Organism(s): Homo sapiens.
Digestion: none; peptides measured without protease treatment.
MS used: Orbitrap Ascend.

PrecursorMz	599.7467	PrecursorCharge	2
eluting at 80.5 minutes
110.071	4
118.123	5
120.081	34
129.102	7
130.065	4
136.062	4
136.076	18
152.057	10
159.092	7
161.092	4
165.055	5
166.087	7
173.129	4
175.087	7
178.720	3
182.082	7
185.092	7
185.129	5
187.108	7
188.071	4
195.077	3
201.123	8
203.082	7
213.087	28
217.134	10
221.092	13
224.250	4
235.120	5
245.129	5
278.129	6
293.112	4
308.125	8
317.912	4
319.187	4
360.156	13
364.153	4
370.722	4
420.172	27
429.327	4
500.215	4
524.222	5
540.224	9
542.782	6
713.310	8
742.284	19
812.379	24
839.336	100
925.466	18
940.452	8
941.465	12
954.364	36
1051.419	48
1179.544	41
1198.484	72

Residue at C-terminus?
Residue: cysteine (C).

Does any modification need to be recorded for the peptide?
No, there is none to report.

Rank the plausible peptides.
FPDPSDFDRC, secure

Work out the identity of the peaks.
120.081: imm(F), 185.092: internal PS, 213.087: internal PD, 217.134: a2, 245.129: b2, 278.129: y2, 360.156: b3, 420.172: y7(2+), 540.224: y4, 742.284: y6, 839.336: y7, 954.364: y8, 1051.419: y9, 1198.484: p

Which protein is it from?
Protein LBH (LBH, Q53QV2), residues 45 to 54.

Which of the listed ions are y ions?
y2, y4, y6, y7, y8 and y9.